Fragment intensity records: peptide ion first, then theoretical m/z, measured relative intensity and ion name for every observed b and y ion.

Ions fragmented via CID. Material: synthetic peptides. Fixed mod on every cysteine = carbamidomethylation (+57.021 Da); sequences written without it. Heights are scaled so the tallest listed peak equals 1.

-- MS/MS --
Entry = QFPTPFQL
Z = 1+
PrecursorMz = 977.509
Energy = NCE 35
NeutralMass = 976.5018
Product m/z,Relative intensity,assignment
373.187,0.16,b3
474.235,0.01,b4
504.282,0.50,y4
571.287,0.11,b5
605.329,0.01,y5
702.382,1.00,y6
718.356,0.07,b6
846.414,0.10,b7
849.451,0.02,y7

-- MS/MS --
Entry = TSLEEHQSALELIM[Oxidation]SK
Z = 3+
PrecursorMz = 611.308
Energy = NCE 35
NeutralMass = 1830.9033
Product m/z,Relative intensity,assignment
189.087,0.06,b2
234.145,0.07,y2
302.171,0.02,b3
304.178,0.03,y5^2+
368.699,0.05,y6^2+
381.180,0.33,y3
413.190,0.05,b7^2+
425.241,0.31,y7^2+
431.214,0.05,b4
456.707,0.08,b8^2+
460.760,0.04,y8^2+
492.225,0.34,b9^2+
494.264,0.95,y4
504.276,0.04,y9^2+
548.767,0.64,b10^2+
560.256,0.04,b5
568.305,0.06,y10^2+
613.288,0.05,b11^2+
636.834,0.09,y11^2+
669.830,0.49,b12^2+
697.315,0.04,b6
701.356,0.12,y12^2+
726.372,0.21,b13^2+
736.391,1.00,y6
765.877,0.31,y13^2+
799.890,0.19,b14^2+
822.419,0.92,y14^2+
825.374,0.06,b7
843.406,0.07,b15^2+
849.475,0.52,y7
865.935,0.18,y15^2+
912.406,0.05,b8
920.512,0.08,y8
983.443,0.37,b9
1007.544,0.04,y9
1096.527,0.12,b10
1225.570,0.06,b11

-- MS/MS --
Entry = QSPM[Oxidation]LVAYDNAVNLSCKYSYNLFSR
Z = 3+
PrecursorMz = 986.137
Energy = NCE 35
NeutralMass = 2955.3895
Product m/z,Relative intensity,assignment
443.725,0.02,y7^2+
636.346,0.02,y5
669.319,0.01,y10^2+
672.339,0.02,b6
712.835,0.04,y11^2+
743.376,0.01,b7
769.377,0.02,y12^2+
799.410,0.02,y6
826.398,0.05,y13^2+
875.933,0.02,y14^2+
886.442,0.04,y7
906.439,0.01,b8
911.451,0.03,y15^2+
954.453,0.07,b17^2+
968.473,0.09,y16^2+
1025.986,0.10,y17^2+
1049.505,0.05,y8
1107.518,0.25,y18^2+
1143.036,1.00,y19^2+
1192.571,0.20,y20^2+
1249.113,0.06,y21^2+
1322.630,0.02,y22^2+
1337.631,0.02,y10
1371.157,0.24,y23^2+
1424.663,0.02,y11

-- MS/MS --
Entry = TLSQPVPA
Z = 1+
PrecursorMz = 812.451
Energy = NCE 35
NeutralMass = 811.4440
Product m/z,Relative intensity,assignment
383.229,0.22,y4
430.230,0.06,b4
511.287,0.03,y5
527.282,0.02,b5
598.320,0.09,y6
626.351,1.00,b6
723.404,0.02,b7

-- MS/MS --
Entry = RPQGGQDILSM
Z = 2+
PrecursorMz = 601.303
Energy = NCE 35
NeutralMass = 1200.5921
Product m/z,Relative intensity,assignment
237.090,0.26,y2
254.161,0.03,b2
312.664,0.03,b6^2+
350.174,0.09,y3
370.178,0.02,b7^2+
382.220,0.02,b3
426.720,0.11,b8^2+
439.241,0.02,b4
463.258,0.09,y4
483.262,0.52,b9^2+
496.263,0.02,b5
526.778,1.00,b10^2+
578.285,0.11,y5
624.321,0.04,b6
739.348,0.05,b7
763.365,0.01,y7
820.387,0.02,y8
852.432,0.31,b8
948.445,0.03,y9
965.516,0.54,b9
1052.548,0.05,b10

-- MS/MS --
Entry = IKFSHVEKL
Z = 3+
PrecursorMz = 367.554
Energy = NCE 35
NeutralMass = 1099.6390
Product m/z,Relative intensity,assignment
132.102,0.01,y1
242.186,0.05,b2
244.658,0.02,y4^2+
260.197,0.02,y2
307.176,0.04,b5^2+
313.187,0.12,y5^2+
356.711,0.05,b6^2+
389.255,0.04,b3
421.232,0.06,b7^2+
430.237,1.00,y7^2+
476.287,0.02,b4
485.279,0.07,b8^2+
488.308,0.08,y4
494.285,0.63,y8^2+
613.346,0.01,b5
625.367,0.02,y5
712.399,0.02,y6
859.467,0.01,y7

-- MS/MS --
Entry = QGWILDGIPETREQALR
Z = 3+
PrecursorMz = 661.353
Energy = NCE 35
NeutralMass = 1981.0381
Product m/z,Relative intensity,assignment
372.167,0.12,b3
437.249,0.20,y7^2+
485.251,0.04,b4
550.296,0.86,y9^2+
598.335,0.04,b5
606.838,0.04,y10^2+
635.349,0.36,y11^2+
683.859,0.04,b12^2+
692.863,0.88,y12^2+
713.362,0.02,b6
749.405,1.00,y13^2+
805.947,0.42,y14^2+
883.467,0.02,b8
898.986,0.36,y15^2+
927.497,0.02,y16^2+